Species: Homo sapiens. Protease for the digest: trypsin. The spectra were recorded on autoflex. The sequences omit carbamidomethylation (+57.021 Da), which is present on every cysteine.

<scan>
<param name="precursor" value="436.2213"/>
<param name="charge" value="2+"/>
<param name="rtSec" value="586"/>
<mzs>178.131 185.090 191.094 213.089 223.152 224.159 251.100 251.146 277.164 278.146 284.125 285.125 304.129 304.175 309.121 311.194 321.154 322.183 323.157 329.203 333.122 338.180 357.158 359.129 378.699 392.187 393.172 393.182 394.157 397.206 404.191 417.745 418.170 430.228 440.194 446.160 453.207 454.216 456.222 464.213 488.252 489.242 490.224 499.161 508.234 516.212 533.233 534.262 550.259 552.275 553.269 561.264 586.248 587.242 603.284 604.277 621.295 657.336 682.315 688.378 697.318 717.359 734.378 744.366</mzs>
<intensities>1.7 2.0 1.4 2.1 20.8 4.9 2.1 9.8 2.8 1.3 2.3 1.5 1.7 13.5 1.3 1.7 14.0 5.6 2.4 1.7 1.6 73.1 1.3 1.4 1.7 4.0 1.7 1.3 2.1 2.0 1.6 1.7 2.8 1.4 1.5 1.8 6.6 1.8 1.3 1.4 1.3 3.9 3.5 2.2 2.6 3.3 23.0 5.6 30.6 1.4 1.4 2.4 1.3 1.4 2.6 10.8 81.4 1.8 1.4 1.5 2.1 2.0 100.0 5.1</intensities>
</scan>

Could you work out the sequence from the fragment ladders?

Precursor m/z 436.2213 at 2+ works out to 870.428 Da neutral mass.

y fragments, read from the C-terminus, starting with one water and one proton (19.018):
y2 338.180: +319.162 = a gap (could be R + Y, in either order)
y3 453.207: +115.027 = D
y4 550.259: +97.052 = P
y5 621.295: +71.036 = A
y6 734.378: +113.083 = L/I
From: last y ion; to: whole peptide (MH+); difference: 137.06 = H

Starting from a proton (1.007), the b series reads from the N-terminus:
b2 251.146: +250.139 = a gap (could be H + L/I, in either order)
b3 322.183: +71.037 = A
b5 534.262: +212.079 = a gap (could be D + P, in either order)
What remains between the final b ion and the whole peptide (MH+, less water)? 319.16 = a gap (could be R + Y, in either order)

Partial sequence: HLAPD[319.162 Da]. I and L are not distinguished.

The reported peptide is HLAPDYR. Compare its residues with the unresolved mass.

- YR: calculated 319.164, observed 319.162
Its calculated mass is 870.435 Da, and the precursor gives 870.428.

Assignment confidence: 99%
Peak annotations:
223.152 → a2
251.146 → b2
304.175 → b3-H2O
321.154 → y2-NH3
322.183 → b3
338.180 → y2
397.206 → int LAPD
453.207 → y3
533.233 → y4-NH3
534.262 → b5
550.259 → y4
603.284 → y5-H2O
621.295 → y5
717.359 → y6-NH3
734.378 → y6